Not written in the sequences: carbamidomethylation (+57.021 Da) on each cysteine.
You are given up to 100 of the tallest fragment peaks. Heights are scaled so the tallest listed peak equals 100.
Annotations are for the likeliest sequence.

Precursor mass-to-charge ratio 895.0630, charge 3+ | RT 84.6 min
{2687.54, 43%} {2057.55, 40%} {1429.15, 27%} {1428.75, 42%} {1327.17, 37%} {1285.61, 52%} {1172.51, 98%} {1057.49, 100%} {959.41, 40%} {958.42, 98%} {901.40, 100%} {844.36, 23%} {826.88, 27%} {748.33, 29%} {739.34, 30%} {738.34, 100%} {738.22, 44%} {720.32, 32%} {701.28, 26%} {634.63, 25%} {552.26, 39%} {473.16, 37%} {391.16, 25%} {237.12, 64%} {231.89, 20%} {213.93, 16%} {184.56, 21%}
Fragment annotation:
  237.12 y2
  552.26 b6
  738.34 b7
  901.40 b8
  958.42 b9
  1057.49 b10
  1172.51 b11
  1285.61 b12
  720.32 b7-H2O
  391.16 internal NFE
  473.16 internal NNED
Candidate sequences:
1. HAQGGTWYGVDINNEDIADNFEAF - 90%
Modifications: none
Theoretical neutral mass: 2682.1623 Da
Mass error: +1.8 ppm
Explained intensity: 60%
Bonds covered: 8 of 23
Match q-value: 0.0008
Neutral mass: 2682.167 Da
Order taken from the database: H1-T6, N13-E22, A23-F24

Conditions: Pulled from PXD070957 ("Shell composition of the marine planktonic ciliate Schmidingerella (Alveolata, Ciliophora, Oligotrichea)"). The study identifies the proteins that make up the shell of the tintinnid ciliate Schmidingerella. Shells from a monoclonal culture were digested with different proteases, and the peptides were sequenced de novo by tandem MS and matched to a single-cell transcriptome-derived reference proteome. Digest samples differ only in the protease used, with no biological replication. Recorded for this sample: organism: Schmidingerella; strain: SPMC 176; material: shells; medium: artificial seawater with f/2 medium, fed Heterocapsa triquetra and Isochrysis galbana; extract: proteinase K then trypsin digest. Protease: trypsin. Data were collected with HCD fragmentation on Q Exactive.